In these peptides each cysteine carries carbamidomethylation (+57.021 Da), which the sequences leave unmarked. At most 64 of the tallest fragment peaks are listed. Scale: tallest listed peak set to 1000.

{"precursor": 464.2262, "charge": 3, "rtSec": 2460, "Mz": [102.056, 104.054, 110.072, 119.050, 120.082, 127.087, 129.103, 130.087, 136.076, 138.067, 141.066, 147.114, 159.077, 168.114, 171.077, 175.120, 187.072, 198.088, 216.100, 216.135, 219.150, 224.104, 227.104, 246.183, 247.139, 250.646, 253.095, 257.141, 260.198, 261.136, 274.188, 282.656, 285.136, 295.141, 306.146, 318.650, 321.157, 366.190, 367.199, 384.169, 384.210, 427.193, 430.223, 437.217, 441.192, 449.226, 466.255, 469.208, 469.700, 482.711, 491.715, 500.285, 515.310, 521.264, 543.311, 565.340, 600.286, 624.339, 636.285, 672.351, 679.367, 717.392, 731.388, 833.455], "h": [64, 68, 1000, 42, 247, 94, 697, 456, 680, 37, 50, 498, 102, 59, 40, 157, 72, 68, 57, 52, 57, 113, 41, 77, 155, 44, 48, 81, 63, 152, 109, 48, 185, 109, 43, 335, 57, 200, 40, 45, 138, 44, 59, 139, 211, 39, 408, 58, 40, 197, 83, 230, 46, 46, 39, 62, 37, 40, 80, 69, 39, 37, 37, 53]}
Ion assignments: 147.11 -> y1+ +K; 246.18 -> y2+ +V; 624.34 -> y5+ +NTY; 285.14 -> b2+ +HF; 521.26 -> b4+ +VH; 261.14 -> b4++; 318.65 -> b5++ +D; 384.17 -> b6++ +M; 441.19 -> b7++ +N; 491.72 -> b8++ +T; 129.10 -> y1-H2O+; 130.09 -> y1-NH3+; 247.14 -> y4-NH3++; 427.19 -> y7-NH3++; 366.19 -> b3-H2O+; 482.71 -> b8-H2O++; 257.14 -> a2+; 198.09 -> NT-H2O internal; 216.10 -> NT internal; 253.10 -> HD internal; 104.05 -> Imm-M; 110.07 -> Imm-H; 120.08 -> Imm-F; 136.08 -> Imm-Y
Sequence: HFVHDMNTYVK - 0.99
Chemical formula: C63H91N17O17S
Matched intensity: 65%
Cleavages seen: 8 of 10
From protein: SUMO-conjugating enzyme UBC9 (UBC9, Q5A339)
Position in protein: 196-206
Protein's organism: Candida albicans
Residues the ladder does not order: H1-F2, V3-H4

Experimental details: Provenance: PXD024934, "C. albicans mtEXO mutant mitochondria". Sample organism: Candida albicans. enzyme=trypsin. Setup: LTQ Orbitrap Elite, HCD.